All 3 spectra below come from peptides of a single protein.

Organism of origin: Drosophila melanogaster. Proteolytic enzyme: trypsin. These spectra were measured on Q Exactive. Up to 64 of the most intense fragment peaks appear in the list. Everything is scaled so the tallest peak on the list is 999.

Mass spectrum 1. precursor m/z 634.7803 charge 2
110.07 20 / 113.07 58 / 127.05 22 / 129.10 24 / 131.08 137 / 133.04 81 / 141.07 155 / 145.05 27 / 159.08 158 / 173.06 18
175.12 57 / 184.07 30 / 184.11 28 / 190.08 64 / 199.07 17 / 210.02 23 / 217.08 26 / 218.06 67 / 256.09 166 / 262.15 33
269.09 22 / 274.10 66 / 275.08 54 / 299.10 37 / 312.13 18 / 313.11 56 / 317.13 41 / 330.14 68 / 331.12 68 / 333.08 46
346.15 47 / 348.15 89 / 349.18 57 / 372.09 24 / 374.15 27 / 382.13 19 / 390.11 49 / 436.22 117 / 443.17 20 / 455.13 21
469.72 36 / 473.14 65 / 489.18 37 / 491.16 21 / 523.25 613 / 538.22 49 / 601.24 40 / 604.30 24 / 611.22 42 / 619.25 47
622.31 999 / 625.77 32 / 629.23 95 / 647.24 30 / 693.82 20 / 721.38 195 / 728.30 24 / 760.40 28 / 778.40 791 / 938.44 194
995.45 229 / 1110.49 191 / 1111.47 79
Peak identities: 622.31 -> y(6) | 778.40 -> y(8) | 523.25 -> y(5) | 995.45 -> y(10) | 721.38 -> y(7) | 938.44 -> y(9) | 1110.49 -> y(11) | 256.09 -> b(3)-H2O | 159.08 -> b(2) | 141.07 -> b(2)-H2O | 131.08 -> a(2) | 436.22 -> y(4) | 629.23 -> b(7)-H2O | 133.04 -> immonium C(cam) | 331.12 -> b(4) | 218.06 -> internal GC(+57.02) | 274.10 -> b(3) | 473.14 -> b(5)-H2O | 175.12 -> y(1) | 349.18 -> y(3) | 313.11 -> b(4)-H2O | 275.08 -> internal GC(+57.02)G | 390.11 -> internal DGC(+57.02)G | 619.25 -> a(7) | 333.08 -> internal DGC(+57.02) | 317.13 -> internal C(+57.02)GV | 469.72 -> y(9)++ | 262.15 -> y(2) | 625.77 -> precursor-H2O++ | 647.24 -> b(7) | 760.40 -> y(8)-H2O | 374.15 -> internal GC(+57.02)GV | 217.08 -> internal TD | 728.30 -> b(8)-H2O | 491.16 -> b(5) | 173.06 -> internal DG | 199.07 -> internal TD-H2O
Possible sequences:
1) GTDGC(+57.02)GVVSSSSR [99%]

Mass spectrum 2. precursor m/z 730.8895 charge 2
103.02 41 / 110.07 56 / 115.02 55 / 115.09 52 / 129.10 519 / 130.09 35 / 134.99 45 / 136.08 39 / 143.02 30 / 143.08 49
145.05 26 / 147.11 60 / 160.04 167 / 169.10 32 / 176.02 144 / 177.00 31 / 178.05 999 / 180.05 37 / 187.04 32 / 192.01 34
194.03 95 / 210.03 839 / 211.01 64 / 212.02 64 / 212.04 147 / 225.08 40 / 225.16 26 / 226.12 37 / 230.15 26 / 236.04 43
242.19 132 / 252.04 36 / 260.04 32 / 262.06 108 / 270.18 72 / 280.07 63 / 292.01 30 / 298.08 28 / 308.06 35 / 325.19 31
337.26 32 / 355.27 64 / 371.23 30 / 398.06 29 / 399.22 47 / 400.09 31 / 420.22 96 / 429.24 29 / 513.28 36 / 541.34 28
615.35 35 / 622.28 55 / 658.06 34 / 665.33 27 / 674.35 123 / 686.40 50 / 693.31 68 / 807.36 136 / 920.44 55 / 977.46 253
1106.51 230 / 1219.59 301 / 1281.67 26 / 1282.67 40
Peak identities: 1219.59 -> y(12) | 977.46 -> y(10) | 1106.51 -> y(11) | 807.36 -> y(8) | 242.19 -> b(2) | 674.35 -> y(13)++ | 420.22 -> y(4) | 693.31 -> y(7) | 355.27 -> b(3) | 920.44 -> y(9) | 622.28 -> y(6) | 337.26 -> b(3)-H2O | 371.23 -> internal KLE | 541.34 -> b(5) | 225.16 -> b(2)-NH3
Possible sequences:
1) LKLEGLNASDSTGR [99%]

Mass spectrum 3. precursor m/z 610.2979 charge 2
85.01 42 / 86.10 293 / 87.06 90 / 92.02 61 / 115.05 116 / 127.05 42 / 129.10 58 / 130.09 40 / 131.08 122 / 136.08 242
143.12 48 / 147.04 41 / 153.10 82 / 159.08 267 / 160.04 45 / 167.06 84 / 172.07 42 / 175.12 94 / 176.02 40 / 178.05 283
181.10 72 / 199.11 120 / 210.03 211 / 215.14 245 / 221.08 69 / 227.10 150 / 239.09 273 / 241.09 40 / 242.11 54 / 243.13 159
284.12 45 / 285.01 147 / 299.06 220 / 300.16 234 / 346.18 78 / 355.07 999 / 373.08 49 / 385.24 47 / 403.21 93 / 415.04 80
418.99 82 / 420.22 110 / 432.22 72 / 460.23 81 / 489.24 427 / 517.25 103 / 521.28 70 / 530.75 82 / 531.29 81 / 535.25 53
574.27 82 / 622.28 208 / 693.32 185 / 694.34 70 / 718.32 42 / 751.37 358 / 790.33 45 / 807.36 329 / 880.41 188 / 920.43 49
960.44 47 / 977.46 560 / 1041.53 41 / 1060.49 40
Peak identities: 977.46 -> y(10) | 489.24 -> y(10)++ | 807.36 -> y(8) | 86.10 -> immonium L/I | 215.14 -> a(2) | 300.16 -> b(3) | 622.28 -> y(6) | 693.32 -> y(7) | 243.13 -> b(2) | 420.22 -> y(4) | 175.12 -> y(1) | 87.06 -> immonium N | 535.25 -> y(5) | 920.43 -> y(9) | 960.44 -> y(10)-NH3 | 790.33 -> y(8)-NH3
Possible sequences:
1) LEGLNASDSTGR [99%]

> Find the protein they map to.
GH06923p (Reps, Q8MQS4).

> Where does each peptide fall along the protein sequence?
GTDGCGVVSSSSR (168-180), LKLEGLNASDSTGR (866-879), LEGLNASDSTGR (868-879).

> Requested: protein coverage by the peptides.
Together they cover 27 out of 907 residues (3%).